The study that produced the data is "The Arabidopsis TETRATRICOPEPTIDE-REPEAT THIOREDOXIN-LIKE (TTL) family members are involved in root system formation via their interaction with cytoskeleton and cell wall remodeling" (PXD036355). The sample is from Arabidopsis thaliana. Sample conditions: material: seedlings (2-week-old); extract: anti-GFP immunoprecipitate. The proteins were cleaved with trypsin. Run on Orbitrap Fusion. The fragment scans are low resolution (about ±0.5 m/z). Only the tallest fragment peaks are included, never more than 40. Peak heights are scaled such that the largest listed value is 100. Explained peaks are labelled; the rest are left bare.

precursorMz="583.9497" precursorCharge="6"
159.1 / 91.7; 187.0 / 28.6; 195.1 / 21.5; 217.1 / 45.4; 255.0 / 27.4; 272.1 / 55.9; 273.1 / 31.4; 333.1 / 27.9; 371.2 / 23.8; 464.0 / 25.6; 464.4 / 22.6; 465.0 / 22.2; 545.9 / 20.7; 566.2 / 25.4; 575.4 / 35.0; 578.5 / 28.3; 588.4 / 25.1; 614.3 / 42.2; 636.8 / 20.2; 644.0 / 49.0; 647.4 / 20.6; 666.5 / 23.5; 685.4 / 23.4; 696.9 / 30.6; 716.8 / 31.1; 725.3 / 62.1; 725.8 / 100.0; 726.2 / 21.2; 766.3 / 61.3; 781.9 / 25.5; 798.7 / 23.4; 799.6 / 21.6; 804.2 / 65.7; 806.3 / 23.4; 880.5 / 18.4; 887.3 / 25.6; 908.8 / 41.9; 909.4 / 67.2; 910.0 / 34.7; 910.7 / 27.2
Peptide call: unidentified
Measured neutral mass: 3497.655 Da